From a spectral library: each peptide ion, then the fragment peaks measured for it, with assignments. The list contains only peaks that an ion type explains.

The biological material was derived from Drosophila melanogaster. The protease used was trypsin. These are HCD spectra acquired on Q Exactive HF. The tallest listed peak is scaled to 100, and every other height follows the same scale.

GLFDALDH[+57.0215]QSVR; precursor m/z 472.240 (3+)
101.072:8% imm(Q)
120.081:80% imm(F)
143.118:100% a2
158.092:7% y1-NH3
171.113:17% b2
175.119:45% y1
300.155:8% internal DAL
334.141:10% internal FDA
342.183:18% y5^2
361.218:8% y3
399.697:14% y6^2
456.240:14% y7^2
489.278:16% y4
491.757:23% y8^2
549.272:32% y9^2
622.807:16% y10^2
683.361:21% y5
798.387:21% y6
Match confidence: fairly confident, 90%

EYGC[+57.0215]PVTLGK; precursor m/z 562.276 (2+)
84.081:12% imm(K-NH3)
86.097:19% imm(L/I)
102.055:4% a1
129.103:13% y1-H2O
130.087:8% y1-NH3
133.043:41% imm(C(cam))
136.076:97% imm(Y)
147.113:17% y1
169.133:15% internal PV-CO
186.124:9% y2-H2O
187.108:12% y2-NH3
190.064:3% internal GC[+57.0215]-CO
197.128:12% internal PV
204.133:23% y2
215.139:4% internal TL
218.058:5% internal GC[+57.0215]
265.118:55% a2
275.103:32% b2-H2O
280.165:13% internal PVT-H2O
293.113:3% b2
298.176:19% internal PVT
307.696:5% y6^2
317.219:15% y3
411.259:3% internal PVTL
418.265:37% y4
517.337:3% y5
596.374:4% y6-H2O
614.386:100% y6
774.416:3% y7
789.318:9% b7-H2O
831.440:27% y8
Match confidence: confident, 99%

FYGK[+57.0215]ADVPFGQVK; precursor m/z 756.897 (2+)
120.081:40% imm(F)
129.103:22% y1-H2O
130.087:16% y1-NH3
136.076:38% imm(Y)
147.113:22% y1
186.087:4% internal GQ
217.134:4% internal PF-CO
243.145:6% internal GK[+57.0215]
245.129:4% internal PF
246.181:22% y2
283.144:56% a2
311.138:6% b2
333.155:3% internal FGQ
357.215:5% y3-NH3
406.208:3% internal YGK[+57.0215]
429.212:10% internal GK[+57.0215]AD
430.210:26% internal PFGQ
431.264:22% y4
468.234:5% b8^2
529.277:16% internal PFGQV
536.253:4% b4-NH3
573.320:14% y10^2
578.325:4% y5
601.834:23% y11^2
607.292:9% b5-NH3
658.362:3% y6-NH3
675.384:100% y6
683.361:18% y12^2
739.342:24% b6
774.453:40% y7
810.419:5% a7
838.413:32% b7
889.484:32% y8
960.514:55% y9
1202.646:21% y11
1267.606:6% b11
Match confidence: fairly confident, 90%

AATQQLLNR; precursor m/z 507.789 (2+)
74.061:18% imm(T)
84.045:24% imm(Q-NH3)
86.097:100% imm(L/I)
101.071:13% imm(Q)
115.087:23% a2
143.082:21% b2
175.119:16% y1
226.118:5% b3-H2O
244.131:5% b3
272.133:5% y2-NH3
289.162:19% y2
354.178:5% b4-H2O
402.246:27% y3
428.241:5% y7-NH3^2
463.261:5% y8-H2O^2
515.330:34% y4
626.361:11% y5-NH3
643.388:54% y5
754.421:12% y6-NH3
771.447:17% y6
872.501:12% y7
Match confidence: confident, 99%

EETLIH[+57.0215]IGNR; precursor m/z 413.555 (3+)
86.097:58% imm(L/I)
102.056:16% a1
110.071:4% imm(H)
112.087:2% imm(R-NH3)
158.093:4% y1-NH3
175.119:18% y1
187.144:40% internal TL-CO
197.128:3% internal TL-H2O
215.139:20% internal TL
231.097:11% a2
241.082:17% b2-H2O
280.177:9% internal IH[+57.0215]-CO
308.172:27% internal IH[+57.0215]
318.666:5% y5-NH3^2
327.178:100% y5^2
329.158:2% y3-NH3
342.132:6% b3-H2O
346.183:31% y3
383.720:90% y6^2
421.256:8% internal LIH[+57.0215]
440.262:51% y7^2
442.243:2% y4-NH3
459.267:58% y4
481.782:5% y8-H2O^2
482.280:5% y8-H2O^2 M+1
490.786:37% y8^2
522.303:5% internal TLIH[+57.0215]
546.299:8% y9-H2O^2
636.323:4% y5-NH3
653.348:44% y5
766.432:20% y6
Match confidence: fairly confident, 90%

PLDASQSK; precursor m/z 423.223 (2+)
70.066:100% imm(P)
84.045:3% imm(Q-NH3)
84.082:8% imm(K-NH3)
86.097:6% imm(L/I)
88.040:5% imm(D)
101.072:2% imm(Q)
129.103:9% y1-H2O
130.087:5% y1-NH3
147.113:6% y1
159.077:1% internal AS
183.150:48% a2
187.072:3% internal DA
211.145:8% b2
216.097:3% internal SQ
234.146:7% y2
326.171:6% b3
345.177:3% y3-NH3
362.205:1% y3
449.237:5% y4
520.275:9% y5
635.302:16% y6
748.387:5% y7
Match confidence: confident, 99%